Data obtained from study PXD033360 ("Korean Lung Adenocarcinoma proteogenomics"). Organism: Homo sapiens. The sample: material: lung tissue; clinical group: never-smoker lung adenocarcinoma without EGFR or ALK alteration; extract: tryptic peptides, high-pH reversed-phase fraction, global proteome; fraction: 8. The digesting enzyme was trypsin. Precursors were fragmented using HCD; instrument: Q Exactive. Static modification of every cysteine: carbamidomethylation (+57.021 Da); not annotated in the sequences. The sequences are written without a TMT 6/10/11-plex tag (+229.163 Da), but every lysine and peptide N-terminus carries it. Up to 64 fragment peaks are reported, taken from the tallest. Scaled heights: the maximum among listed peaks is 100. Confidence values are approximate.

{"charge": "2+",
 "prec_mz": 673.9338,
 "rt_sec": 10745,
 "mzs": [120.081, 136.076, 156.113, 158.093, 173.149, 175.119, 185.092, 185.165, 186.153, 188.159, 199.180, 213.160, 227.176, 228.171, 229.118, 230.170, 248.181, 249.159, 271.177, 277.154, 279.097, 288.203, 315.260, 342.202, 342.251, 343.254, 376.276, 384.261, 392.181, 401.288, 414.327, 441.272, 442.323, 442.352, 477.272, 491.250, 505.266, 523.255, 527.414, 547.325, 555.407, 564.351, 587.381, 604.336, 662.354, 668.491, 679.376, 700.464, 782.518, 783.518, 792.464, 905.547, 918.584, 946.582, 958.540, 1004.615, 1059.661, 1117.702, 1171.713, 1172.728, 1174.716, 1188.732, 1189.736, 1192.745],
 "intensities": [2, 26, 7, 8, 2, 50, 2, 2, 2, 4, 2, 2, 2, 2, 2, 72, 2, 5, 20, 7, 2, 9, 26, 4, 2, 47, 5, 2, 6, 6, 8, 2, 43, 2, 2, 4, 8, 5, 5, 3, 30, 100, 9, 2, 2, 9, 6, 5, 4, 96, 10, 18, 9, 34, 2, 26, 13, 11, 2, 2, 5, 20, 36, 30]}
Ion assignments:
136.076 → imm. Y
158.093 → y1-NH3
175.119 → y1
185.165 → int(VI-CO)
199.180 → int(IL-CO)
213.160 → int(VI)
227.176 → int(IL)
229.118 → int(LD)
230.170 → whole tag
249.159 → int(YI-CO)
271.177 → y2-NH3
277.154 → int(YI)
279.097 → int(DY)
288.203 → y2
315.260 → a1
342.202 → int(ILD)
343.254 → b1
384.261 → y3-NH3
392.181 → int(LDY)
401.288 → y3
414.327 → a2
441.272 → int(VILD)
442.323 → b2
505.266 → int(ILDY)
527.414 → a3
547.325 → y4-NH3
555.407 → b3
564.351 → y4
662.354 → y5-NH3
668.491 → b4
679.376 → y5
783.518 → b5
792.464 → y6
905.547 → y7
918.584 → a6
946.582 → b6
1004.615 → y8
1059.661 → b7
Peptide matches:
  LVILDYIIR (prob. 0.99)
Formula: C62[13C]4H112N13[15N]O15
Monoisotopic mass: 1345.8536 Da
Precursor mass error: -0.4 ppm
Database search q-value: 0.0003
Protein: Phosphatidylinositol 4-kinase type 2-beta (PI4K2B, Q8TCG2)
Residues: 293-301
Observed mass: 1345.853 Da